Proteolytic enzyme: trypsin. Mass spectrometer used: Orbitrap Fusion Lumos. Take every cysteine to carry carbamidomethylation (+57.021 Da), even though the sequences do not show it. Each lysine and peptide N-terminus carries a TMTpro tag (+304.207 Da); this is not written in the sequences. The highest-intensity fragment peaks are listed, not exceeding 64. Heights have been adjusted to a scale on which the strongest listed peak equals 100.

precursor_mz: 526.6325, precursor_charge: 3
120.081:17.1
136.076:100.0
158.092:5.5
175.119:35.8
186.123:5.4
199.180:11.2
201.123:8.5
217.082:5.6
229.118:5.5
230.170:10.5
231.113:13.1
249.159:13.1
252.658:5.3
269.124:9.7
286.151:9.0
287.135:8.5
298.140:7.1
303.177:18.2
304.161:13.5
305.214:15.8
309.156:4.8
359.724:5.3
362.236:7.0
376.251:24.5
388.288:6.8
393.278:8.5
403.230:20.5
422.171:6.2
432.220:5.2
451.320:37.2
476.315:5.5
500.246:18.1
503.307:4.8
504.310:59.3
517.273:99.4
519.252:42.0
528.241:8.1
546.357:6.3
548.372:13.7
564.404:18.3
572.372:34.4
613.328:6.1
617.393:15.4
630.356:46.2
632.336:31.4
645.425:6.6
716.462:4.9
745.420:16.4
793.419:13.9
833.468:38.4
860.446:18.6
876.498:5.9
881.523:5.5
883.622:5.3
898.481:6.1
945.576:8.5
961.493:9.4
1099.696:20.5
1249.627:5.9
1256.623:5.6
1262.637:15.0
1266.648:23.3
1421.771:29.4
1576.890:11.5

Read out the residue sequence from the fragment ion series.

Charge 3+ and m/z 526.6325 put the neutral mass of the precursor at 1576.876 Da.

The y ladder begins at 19.018 (water plus a proton) and is read from the C-terminus:
y1 175.119: +156.101 = R
y2 303.177: +128.058 = Q
y3 432.220: +129.043 = E
y4 519.252: +87.032 = S
y5 632.336: +113.084 = L/I
y6 745.420: +113.084 = L/I
y7 860.446: +115.026 = D
y8 961.493: +101.047 = T
MH+ minus the last y ion: 616.39 = a gap consistent with R + R, after taking off the terminal +304.21

b-ion series, N-terminus onward, starting at 1.007 (a proton):
b1 376.251: +375.244 = A with the terminal +304.21
b2 504.310: +128.059 = Q
b3 617.393: +113.083 = L/I
b5 833.468: +216.075 = possibly D + T, or E + S

The peptide AQLTDLLSEQR is the match, with a theoretical mass of 1576.875 Da. The masses do not tell L from I, so that choice is not read from the ladders.

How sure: secure, 99%
Peak identities: 158.092 is y1-NH3; 175.119 is y1; 286.151 is y2-NH3; 303.177 is y2; 305.214 is tag ion; 376.251 is b1; 432.220 is y3; 476.315 is a2; 504.310 is b2; 519.252 is y4; 617.393 is b3; 632.336 is y5; 745.420 is y6; 833.468 is b5; 860.446 is y7; 961.493 is y8